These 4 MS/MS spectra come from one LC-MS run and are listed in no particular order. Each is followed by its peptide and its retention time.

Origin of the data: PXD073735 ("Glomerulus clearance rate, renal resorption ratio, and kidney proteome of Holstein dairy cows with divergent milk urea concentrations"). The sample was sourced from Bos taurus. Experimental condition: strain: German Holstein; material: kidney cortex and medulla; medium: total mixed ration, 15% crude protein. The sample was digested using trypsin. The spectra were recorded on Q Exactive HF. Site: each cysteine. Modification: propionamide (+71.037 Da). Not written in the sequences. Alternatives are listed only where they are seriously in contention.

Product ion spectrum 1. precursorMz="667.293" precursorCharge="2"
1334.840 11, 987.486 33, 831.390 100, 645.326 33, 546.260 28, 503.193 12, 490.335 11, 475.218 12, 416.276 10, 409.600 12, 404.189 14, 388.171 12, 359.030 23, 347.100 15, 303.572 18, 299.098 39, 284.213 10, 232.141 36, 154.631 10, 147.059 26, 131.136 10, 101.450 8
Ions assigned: 232.141 y2, 404.189 y4, 475.218 y5, 546.260 y6, 645.326 y7, 831.390 y9, 987.486 y11, 347.100 b3, 503.193 b5
Best match: DGCGVGEVAAGN[+0.9840]GR [near certain, 99%]
Retention time: 29.9 min

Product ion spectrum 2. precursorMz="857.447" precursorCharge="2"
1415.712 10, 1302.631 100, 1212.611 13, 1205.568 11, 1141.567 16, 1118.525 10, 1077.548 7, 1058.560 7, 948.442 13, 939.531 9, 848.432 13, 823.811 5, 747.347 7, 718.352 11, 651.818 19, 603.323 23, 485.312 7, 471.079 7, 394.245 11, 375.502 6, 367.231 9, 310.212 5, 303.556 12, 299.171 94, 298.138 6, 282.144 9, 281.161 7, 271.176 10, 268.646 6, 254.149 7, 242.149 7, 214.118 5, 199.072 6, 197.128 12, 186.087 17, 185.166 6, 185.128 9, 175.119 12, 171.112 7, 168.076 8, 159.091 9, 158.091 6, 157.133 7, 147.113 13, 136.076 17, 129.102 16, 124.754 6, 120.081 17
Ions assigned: 175.119 y1, 603.323 y4, 718.352 y5, 948.442 y7, 1205.568 y10, 1302.631 y11, 651.818 y11^2, 1415.712 y12, 186.087 b2, 299.171 b3, 168.076 b2-H2O, 281.161 b3-H2O, 282.144 b3-NH3, 394.245 b4-H2O, 158.091 a2, 271.176 a3, 848.432 prec-H2O^2, 171.112 int(GI), 159.091 imm. W
Best match: QGIIPSGLTEN[+0.9840]ELWR [near certain, 99%]
Retention time: 78.0 min

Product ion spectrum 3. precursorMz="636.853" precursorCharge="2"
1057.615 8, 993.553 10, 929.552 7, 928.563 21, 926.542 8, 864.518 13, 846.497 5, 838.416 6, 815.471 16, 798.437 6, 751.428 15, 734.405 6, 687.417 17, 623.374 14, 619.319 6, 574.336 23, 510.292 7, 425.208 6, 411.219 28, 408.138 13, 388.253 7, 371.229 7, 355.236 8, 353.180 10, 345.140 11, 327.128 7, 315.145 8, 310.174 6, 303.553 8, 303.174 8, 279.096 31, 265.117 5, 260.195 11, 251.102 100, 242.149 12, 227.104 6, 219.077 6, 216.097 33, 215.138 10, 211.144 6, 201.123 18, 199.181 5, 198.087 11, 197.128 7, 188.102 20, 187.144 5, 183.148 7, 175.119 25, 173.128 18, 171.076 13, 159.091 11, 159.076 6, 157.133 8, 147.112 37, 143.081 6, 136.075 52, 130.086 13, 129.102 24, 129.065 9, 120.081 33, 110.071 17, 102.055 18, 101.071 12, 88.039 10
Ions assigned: 147.112 y1, 260.195 y2, 388.253 y3, 574.336 y4, 687.417 y5, 815.471 y6, 928.563 y7, 1057.615 y8, 216.097 b2, 345.140 b3, 129.102 y1-H2O, 130.086 y1-NH3, 371.229 y3-NH3, 798.437 y6-NH3, 198.087 b2-H2O, 327.128 b3-H2O, 188.102 a2, 355.236 int(LQL), 101.071 imm. Q, 102.055 imm. E, 159.091 imm. W
Best match: NTELQLWQIK [near certain, 99%]
Retention time: 64.1 min

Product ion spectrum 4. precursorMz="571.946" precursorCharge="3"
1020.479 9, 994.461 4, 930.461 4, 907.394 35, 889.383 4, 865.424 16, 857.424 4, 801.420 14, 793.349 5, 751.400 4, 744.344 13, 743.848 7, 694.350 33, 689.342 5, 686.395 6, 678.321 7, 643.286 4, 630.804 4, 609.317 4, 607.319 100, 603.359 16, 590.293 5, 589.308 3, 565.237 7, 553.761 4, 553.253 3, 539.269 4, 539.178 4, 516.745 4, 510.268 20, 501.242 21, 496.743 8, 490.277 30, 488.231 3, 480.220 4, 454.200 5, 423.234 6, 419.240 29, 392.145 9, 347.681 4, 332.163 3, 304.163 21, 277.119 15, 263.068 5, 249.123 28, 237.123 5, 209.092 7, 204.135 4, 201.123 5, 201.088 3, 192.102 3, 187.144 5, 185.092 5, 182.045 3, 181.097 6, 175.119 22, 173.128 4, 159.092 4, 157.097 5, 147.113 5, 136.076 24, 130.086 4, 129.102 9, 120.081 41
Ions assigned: 175.119 y1, 423.234 y3, 510.268 y4, 607.319 y5, 304.163 y5^2, 694.350 y6, 347.681 y6^2, 565.237 b4, 678.321 b5, 793.349 b6, 907.394 b7, 454.200 b7^2, 1020.479 b8, 589.308 y5-H2O, 590.293 y5-NH3, 889.383 b7-H2O, 237.123 a2, 157.097 int(SP-CO), 173.128 int(IS-CO), 185.092 int(SP), 201.123 int(IS), 249.123 int(FT), 332.163 int(PSF), 480.220 int(HIN[+0.9840]N), 120.081 imm. F, 136.076 imm. Y
Best match: YTYHIN[+0.9840]NISPSFTR [very likely, 90%]; else YTYHINN[+0.9840]ISPSFTR [long shot, 10%]
The site of the modification is ambiguous.
Retention time: 54.4 min